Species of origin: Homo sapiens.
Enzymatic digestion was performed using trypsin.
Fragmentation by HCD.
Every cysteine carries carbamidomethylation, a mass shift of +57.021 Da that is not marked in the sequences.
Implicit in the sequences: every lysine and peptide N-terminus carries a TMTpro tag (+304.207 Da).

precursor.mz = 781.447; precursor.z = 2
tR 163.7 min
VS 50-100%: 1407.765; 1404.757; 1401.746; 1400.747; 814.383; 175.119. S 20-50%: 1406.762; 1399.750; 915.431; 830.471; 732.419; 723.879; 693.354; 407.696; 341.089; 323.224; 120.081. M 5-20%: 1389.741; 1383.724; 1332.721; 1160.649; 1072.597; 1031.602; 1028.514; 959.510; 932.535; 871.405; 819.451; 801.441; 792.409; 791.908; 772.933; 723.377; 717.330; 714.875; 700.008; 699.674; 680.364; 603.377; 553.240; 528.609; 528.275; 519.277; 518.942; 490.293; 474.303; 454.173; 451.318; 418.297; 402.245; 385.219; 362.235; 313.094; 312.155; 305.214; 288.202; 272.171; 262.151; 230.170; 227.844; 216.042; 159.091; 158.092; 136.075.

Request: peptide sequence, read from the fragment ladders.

The neutral mass is 1560.879 Da for the 2+ precursor at m/z 781.447.

y ladder from the C-terminus, baseline water + proton = 19.018:
y1 175.119: +156.101 = R
y2 288.202: +113.083 = L/I
y3 402.245: +114.043 = N
y? 830.471: +428.226 = an unassigned stretch
y? 959.510: +129.039 = E
y? 1072.597: +113.087 = L/I
Beyond the last y ion, up to the whole peptide (MH+): 489.29 = a gap, perhaps A + N, or G + Q, after taking off the terminal +304.21

b ions, from the N-terminus, starting at a proton (1.007):
b1 362.235: +361.228 = G with the terminal +304.21
b2 490.293: +128.058 = Q
b3 603.377: +113.084 = L/I
b4 732.419: +129.042 = E
b5 819.451: +87.032 = S
b6 932.535: +113.084 = L/I
b7 1031.602: +99.067 = V
b8 1160.649: +129.047 = E
From the final b ion to the whole peptide (MH+ minus water): 383.23 = an unassigned stretch

Matched peptide: GQLESIVENIR. Calculated mass: 1560.880 Da. The masses do not tell L from I, so that choice is not read from the ladders.

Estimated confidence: confident
Peaks accounted for:
y1-NH3+	158.09
y1+	175.12
y2+	288.20
whole tag	305.21
b1+	362.24
y3-NH3+	385.22
y3+	402.25
b2+	490.29
b3+	603.38
b4+	732.42
precursor-NH3++	772.93
b5-H2O+	801.44
b5+	819.45
y7+	830.47
b6+	932.54
y8+	959.51
b7+	1031.60
y9+	1072.60
b8+	1160.65